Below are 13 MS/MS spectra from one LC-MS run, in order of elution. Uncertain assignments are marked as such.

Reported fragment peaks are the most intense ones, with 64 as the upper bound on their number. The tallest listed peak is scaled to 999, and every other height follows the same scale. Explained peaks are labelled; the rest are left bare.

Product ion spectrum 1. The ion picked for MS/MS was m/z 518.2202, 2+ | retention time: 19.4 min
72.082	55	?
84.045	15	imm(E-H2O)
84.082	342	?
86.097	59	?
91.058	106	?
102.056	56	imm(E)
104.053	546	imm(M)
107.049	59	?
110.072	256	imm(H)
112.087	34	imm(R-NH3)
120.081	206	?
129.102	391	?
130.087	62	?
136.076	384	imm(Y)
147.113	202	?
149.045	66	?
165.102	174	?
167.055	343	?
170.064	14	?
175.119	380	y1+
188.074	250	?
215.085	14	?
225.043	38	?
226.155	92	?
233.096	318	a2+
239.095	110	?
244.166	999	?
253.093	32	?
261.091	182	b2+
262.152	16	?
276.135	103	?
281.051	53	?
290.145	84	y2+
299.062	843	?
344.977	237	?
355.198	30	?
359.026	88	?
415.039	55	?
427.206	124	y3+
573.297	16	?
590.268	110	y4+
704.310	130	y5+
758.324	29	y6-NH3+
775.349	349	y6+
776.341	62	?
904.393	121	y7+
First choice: MEANYHDR [99%]

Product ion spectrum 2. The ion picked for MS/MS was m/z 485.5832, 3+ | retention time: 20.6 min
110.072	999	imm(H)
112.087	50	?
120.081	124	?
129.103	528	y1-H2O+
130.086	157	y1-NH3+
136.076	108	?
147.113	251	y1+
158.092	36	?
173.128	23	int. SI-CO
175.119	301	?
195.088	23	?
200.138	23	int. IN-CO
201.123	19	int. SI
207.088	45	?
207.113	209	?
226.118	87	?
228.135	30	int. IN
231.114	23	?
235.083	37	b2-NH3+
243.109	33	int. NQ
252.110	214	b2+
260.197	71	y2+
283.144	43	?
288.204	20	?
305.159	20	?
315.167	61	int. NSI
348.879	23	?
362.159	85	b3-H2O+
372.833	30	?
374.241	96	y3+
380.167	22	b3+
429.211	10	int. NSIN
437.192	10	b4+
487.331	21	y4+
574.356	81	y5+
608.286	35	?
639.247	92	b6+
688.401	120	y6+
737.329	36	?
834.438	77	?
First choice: HNQGSDKNSINLK [99%]

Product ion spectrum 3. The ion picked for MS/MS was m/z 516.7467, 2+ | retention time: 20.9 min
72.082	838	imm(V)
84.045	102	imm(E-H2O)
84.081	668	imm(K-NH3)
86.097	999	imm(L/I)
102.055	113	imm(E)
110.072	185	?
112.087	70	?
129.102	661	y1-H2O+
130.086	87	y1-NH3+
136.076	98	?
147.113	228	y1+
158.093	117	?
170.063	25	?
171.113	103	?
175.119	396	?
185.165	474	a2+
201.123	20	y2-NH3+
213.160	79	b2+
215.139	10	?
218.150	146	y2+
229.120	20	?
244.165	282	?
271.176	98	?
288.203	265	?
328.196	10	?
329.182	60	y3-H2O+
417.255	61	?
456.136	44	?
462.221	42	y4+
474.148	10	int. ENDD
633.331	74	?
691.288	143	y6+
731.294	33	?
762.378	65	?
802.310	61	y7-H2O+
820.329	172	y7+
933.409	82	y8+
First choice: VLENDDEAK [99%]

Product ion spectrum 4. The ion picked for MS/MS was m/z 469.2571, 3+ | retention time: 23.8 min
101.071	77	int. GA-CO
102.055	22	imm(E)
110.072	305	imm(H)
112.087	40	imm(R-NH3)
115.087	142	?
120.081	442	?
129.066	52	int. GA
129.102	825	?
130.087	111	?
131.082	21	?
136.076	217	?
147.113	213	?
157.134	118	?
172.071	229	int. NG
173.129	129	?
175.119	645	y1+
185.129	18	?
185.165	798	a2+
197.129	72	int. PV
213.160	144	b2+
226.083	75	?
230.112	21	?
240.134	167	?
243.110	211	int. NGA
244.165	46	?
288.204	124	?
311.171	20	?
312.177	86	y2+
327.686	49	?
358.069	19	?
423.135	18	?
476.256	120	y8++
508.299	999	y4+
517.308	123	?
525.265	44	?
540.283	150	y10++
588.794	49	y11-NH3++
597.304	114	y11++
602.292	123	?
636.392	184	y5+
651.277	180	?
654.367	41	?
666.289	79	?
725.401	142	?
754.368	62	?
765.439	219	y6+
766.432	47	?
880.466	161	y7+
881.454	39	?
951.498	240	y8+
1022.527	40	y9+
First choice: VLNGAADEKPVHR [99%]

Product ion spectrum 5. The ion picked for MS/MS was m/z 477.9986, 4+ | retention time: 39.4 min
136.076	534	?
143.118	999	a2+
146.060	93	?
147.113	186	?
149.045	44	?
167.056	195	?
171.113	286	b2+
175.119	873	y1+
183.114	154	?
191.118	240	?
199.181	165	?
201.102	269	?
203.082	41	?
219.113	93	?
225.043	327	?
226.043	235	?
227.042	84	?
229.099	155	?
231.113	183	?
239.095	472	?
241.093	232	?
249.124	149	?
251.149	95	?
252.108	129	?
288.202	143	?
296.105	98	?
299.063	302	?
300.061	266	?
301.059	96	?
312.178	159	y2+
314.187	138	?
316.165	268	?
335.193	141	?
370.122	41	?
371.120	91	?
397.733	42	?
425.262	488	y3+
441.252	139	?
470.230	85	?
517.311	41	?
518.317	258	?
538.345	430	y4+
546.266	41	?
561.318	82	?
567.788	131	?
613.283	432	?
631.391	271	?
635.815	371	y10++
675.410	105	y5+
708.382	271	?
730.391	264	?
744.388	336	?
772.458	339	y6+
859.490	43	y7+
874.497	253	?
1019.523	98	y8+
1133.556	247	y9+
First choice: GLAFLHHNC[+57.0215]SPHIIHR [99%]

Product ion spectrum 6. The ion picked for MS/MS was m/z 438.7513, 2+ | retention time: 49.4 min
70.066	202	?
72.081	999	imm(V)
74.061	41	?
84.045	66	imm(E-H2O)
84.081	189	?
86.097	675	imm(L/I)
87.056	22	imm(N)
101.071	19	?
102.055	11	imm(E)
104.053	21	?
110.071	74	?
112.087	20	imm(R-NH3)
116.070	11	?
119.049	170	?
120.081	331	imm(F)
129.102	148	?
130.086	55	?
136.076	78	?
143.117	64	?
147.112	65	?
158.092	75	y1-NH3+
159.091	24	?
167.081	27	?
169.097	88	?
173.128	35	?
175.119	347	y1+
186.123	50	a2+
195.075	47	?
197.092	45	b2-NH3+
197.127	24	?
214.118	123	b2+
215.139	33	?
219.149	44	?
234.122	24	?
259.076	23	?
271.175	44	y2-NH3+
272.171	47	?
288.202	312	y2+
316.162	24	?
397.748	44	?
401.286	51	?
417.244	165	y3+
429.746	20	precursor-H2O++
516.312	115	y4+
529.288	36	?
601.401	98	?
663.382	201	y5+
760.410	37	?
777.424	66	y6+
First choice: VNFVEIR [99%]

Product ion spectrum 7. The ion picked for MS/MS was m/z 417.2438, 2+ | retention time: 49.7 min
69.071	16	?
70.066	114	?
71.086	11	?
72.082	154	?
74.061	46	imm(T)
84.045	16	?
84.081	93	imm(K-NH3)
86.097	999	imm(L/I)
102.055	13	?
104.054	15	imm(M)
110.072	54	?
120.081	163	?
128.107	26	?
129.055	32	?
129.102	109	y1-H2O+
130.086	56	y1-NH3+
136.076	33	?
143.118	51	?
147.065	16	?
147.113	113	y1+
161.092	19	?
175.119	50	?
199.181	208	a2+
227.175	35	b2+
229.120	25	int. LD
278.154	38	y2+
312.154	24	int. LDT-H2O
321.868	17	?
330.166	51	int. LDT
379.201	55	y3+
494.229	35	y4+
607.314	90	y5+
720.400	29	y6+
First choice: LLLDTMK [99%]

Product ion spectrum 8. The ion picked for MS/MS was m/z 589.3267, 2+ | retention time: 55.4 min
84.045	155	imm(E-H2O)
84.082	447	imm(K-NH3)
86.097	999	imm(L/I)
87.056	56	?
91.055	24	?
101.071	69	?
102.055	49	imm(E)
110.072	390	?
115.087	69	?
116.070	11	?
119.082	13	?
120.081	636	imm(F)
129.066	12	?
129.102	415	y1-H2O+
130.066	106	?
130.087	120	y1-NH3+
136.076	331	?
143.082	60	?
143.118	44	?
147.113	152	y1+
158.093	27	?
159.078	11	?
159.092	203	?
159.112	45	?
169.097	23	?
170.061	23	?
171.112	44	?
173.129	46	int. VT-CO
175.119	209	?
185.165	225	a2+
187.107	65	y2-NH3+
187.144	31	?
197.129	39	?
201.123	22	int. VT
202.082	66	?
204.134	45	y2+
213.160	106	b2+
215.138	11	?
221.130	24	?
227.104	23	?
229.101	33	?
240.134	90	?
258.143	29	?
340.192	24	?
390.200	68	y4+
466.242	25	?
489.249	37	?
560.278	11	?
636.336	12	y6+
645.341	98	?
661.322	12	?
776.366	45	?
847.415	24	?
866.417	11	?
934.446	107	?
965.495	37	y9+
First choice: IVVTEFVGEGK [99%]

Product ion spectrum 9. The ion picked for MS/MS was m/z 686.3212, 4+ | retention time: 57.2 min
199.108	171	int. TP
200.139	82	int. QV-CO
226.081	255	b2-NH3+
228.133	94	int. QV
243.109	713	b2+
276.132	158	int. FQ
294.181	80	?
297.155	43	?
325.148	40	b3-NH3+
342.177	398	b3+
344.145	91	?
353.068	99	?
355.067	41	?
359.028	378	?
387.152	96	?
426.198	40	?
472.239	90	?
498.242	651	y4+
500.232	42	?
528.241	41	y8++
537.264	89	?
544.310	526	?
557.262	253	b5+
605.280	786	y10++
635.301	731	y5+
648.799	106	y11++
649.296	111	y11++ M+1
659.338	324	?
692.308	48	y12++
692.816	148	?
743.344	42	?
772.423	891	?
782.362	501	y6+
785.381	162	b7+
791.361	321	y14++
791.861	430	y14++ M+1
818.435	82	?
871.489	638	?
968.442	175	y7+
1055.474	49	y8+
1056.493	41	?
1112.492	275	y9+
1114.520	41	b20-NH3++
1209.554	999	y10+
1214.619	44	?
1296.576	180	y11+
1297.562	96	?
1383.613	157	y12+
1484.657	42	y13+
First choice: NQVQSVEFQTPTSSPGSWFHGHER [99%]

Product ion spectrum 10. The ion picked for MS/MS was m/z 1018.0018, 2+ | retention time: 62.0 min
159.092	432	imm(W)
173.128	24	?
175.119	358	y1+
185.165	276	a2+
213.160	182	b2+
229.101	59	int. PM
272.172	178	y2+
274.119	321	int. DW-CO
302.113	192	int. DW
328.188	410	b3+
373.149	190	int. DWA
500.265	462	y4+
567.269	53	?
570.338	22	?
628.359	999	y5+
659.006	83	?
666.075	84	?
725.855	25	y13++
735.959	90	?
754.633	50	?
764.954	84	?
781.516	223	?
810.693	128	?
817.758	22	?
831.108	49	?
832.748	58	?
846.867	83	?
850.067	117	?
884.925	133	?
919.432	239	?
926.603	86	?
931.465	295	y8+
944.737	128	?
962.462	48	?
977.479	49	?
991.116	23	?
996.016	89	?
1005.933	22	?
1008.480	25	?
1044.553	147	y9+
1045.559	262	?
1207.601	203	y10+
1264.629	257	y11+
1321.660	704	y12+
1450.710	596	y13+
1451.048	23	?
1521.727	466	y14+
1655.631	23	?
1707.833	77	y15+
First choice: LVDWAEGGYLTSDKPMPR [99%]

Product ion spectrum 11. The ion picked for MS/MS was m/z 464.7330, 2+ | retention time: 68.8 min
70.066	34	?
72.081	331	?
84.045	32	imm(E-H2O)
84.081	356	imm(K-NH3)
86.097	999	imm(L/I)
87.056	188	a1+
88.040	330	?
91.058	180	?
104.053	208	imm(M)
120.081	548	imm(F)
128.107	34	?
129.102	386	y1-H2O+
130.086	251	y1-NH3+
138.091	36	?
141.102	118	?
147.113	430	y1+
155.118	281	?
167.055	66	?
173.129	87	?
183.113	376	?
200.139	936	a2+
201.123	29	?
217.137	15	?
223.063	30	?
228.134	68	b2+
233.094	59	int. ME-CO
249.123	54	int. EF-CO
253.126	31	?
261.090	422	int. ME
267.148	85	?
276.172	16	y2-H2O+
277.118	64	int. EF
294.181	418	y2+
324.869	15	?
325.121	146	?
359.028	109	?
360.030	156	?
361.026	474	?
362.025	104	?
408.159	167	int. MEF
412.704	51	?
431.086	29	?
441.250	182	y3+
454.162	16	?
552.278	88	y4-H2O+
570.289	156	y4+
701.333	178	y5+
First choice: NLMEFFK [99%]

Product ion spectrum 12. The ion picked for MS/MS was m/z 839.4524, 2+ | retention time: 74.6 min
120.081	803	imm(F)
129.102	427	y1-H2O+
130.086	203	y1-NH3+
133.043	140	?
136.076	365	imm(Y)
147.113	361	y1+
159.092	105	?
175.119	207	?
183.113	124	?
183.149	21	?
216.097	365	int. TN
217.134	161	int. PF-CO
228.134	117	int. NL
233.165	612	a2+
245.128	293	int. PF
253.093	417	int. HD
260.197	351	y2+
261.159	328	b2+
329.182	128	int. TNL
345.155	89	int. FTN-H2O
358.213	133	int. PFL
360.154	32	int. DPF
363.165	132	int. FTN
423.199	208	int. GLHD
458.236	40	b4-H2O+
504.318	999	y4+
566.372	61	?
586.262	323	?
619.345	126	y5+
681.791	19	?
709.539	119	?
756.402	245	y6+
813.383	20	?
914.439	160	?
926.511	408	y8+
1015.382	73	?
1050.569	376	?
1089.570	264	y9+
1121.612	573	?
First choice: IFTNLYGLHDPFLK [99%]

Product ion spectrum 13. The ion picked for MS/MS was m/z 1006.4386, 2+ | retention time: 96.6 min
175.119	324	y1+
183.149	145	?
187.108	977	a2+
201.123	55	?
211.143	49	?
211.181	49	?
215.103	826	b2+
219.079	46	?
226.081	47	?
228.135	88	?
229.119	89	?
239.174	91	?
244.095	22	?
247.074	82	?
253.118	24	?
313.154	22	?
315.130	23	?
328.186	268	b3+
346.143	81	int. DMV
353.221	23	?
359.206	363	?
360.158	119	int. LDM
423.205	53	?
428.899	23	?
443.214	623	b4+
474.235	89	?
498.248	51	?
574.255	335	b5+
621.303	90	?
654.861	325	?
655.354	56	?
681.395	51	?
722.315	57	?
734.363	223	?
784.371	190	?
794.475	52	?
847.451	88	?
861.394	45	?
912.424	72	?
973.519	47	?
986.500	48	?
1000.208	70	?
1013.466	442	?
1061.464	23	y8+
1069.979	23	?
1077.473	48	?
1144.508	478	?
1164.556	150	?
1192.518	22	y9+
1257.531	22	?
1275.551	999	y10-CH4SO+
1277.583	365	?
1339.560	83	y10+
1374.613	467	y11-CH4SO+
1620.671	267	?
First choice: DVLDMVM[+15.9949]MTQYFDTMR [70%]; alternatively DVLDMVMMTQYFDTM[+15.9949]R [25%]
Positional isomers that this scan does not fully resolve.

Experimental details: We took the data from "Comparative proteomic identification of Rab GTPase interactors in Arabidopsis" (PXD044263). Sample species: Arabidopsis thaliana. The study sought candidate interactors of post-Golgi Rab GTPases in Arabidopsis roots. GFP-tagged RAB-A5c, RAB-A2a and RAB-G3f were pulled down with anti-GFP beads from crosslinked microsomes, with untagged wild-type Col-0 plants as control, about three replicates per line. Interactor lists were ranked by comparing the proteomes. Experimental condition: strain: Col-0; material: roots; treatment: naphthyl acetic acid; dose: 5 µM; time: 3 days after treatment (17 days growth); medium: 0.3x Murashige and Skoog, 1% sucrose, liquid; extract: anti-GFP co-immunoprecipitation of crosslinked microsomes. The protease here was trypsin. Tandem mass spectra were obtained on Q Exactive.